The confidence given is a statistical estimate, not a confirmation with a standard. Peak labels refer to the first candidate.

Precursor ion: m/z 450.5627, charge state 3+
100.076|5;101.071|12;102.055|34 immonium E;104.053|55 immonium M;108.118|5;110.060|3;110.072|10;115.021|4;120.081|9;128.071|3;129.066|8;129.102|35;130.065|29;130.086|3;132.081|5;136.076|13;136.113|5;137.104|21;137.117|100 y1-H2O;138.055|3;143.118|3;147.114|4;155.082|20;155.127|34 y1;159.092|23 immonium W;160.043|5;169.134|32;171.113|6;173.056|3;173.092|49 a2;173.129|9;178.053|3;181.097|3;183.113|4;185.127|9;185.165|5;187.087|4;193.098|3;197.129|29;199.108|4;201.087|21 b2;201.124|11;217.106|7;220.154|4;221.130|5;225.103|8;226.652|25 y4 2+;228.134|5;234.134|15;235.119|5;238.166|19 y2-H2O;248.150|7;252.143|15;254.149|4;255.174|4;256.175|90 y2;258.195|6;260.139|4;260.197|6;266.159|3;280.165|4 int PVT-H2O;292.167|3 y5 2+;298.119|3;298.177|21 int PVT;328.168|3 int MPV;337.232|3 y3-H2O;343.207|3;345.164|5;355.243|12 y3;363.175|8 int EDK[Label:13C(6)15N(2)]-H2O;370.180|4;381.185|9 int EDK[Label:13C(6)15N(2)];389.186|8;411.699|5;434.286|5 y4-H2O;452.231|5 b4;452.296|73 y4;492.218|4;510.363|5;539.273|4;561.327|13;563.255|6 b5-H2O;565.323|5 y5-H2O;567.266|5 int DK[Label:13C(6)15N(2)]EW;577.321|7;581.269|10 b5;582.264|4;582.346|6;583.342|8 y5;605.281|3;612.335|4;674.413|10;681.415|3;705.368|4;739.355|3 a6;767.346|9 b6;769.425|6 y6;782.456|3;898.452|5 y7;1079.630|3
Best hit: AEDK[Label:13C(6)15N(2)]EWMPVTK[Label:13C(6)15N(2)] (99%)
Modifications: a heavy SILAC label on K4 and a heavy SILAC label on K11 | Chemical formula: C47[13C]12H92N10[15N]4O19S | Precursor mass error: -0.4 ppm | Intensity explained: 55% | Backbone bonds with an ion: 8 of 10 | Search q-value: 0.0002 | Protein: Small ribosomal subunit protein uS5 (RPS2, P15880) | Position in protein: 55-65 | Organism: Homo sapiens

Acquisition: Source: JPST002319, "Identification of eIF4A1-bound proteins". The analysed material came from Homo sapiens. Experimental condition: strain: HEK293; material: cells; extract: streptavidin pulldown; silac mix: light naive cells vs heavy SBP-tagged eIF4A1-expressing cells. Digested with trypsin. Tandem mass spectra were obtained on Q Exactive.